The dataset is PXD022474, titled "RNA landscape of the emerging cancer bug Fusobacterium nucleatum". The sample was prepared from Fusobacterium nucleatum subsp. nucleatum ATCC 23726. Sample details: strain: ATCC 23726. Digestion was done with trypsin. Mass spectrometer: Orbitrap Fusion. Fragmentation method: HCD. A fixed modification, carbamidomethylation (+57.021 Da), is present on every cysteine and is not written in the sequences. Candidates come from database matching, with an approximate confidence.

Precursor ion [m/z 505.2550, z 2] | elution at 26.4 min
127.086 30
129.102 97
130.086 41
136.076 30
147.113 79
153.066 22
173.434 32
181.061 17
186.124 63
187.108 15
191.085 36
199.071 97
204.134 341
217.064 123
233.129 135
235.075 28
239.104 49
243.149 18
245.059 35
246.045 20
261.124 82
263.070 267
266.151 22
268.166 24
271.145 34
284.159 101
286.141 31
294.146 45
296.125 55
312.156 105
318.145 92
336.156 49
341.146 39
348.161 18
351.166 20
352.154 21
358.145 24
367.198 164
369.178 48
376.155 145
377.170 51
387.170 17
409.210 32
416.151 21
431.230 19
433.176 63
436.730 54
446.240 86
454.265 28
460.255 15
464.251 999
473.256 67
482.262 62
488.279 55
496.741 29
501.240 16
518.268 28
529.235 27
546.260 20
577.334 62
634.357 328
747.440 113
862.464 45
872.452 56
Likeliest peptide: M(ox)DLGLPYGK [firm]
Mods: oxidation on M1
Elemental formula: C45H72N10O14S
Precursor error: +0.4 ppm
Cleavages seen: 8 of 8
From protein: Acyl-CoA dehydrogenase, C-terminal domain protein (acdA, D5REL3)
Species: Fusobacterium nucleatum
Observed mass: 1008.495 Da
Order not fixed by the main ion series: none
Explained peaks:
y4: 464.251
y2: 204.134
y6: 634.357
b2: 263.070
y3: 367.198
b3: 376.155
internal-PY-CO: 233.129
y7: 747.440
b3-CH4SO: 312.156
b2-CH4SO: 199.071
y1-H2O: 129.102
internal-PYG: 318.145
y4-H2O: 446.240
internal-PY: 261.124
y1: 147.113
precursor-CH4SO²⁺: 473.256
b4: 433.176
y2-H2O: 186.124
b5-CH4SO: 482.262
y5: 577.334
b4-CH4SO: 369.178
y8: 862.464
y1-NH3: 130.086
b2-H2O: 245.059
internal-DLG: 286.141
imm(Y): 136.076
precursor-NH3²⁺: 496.741
a5: 518.268
a2: 235.075
b3-H2O: 358.145
internal-GLP: 268.166
b5: 546.260
internal-GLPY: 431.230
a3: 348.161
y2-NH3: 187.108